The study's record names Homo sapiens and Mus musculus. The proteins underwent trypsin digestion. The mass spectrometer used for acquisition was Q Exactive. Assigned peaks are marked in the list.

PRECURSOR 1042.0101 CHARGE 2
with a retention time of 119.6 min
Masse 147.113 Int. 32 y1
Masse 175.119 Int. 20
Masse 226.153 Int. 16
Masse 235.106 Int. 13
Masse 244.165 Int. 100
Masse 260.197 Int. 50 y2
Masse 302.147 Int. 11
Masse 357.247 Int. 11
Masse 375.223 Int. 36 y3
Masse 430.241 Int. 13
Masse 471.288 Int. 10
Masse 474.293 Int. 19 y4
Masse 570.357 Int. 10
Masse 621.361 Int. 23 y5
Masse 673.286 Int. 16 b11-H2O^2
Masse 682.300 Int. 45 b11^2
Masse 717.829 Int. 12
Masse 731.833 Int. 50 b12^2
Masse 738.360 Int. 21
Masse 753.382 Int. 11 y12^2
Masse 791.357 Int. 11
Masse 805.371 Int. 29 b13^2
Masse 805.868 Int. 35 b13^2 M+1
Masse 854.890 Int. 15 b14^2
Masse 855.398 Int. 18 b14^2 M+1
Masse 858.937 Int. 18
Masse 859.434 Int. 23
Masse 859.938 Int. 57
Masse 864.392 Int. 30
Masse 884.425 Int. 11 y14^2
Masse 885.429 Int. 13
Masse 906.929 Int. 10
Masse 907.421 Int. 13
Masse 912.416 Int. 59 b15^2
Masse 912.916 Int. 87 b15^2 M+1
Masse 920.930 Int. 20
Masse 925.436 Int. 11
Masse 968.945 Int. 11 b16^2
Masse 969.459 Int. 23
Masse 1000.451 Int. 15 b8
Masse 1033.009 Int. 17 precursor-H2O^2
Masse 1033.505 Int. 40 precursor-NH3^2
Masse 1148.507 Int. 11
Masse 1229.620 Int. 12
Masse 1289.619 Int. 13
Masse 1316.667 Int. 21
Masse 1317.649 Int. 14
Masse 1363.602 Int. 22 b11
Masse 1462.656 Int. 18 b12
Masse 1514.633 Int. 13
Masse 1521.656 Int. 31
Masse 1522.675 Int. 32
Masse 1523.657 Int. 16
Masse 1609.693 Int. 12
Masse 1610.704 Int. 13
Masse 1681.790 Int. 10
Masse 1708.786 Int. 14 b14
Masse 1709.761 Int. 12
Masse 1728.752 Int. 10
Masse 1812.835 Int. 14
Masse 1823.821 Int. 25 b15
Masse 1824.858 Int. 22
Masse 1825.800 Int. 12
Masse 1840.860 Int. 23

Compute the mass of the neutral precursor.
From (m/z − 1.00728) × 2 we get 2082.006 Da.

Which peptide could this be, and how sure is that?
LSDFDREHFSEVFVDLK - 0.99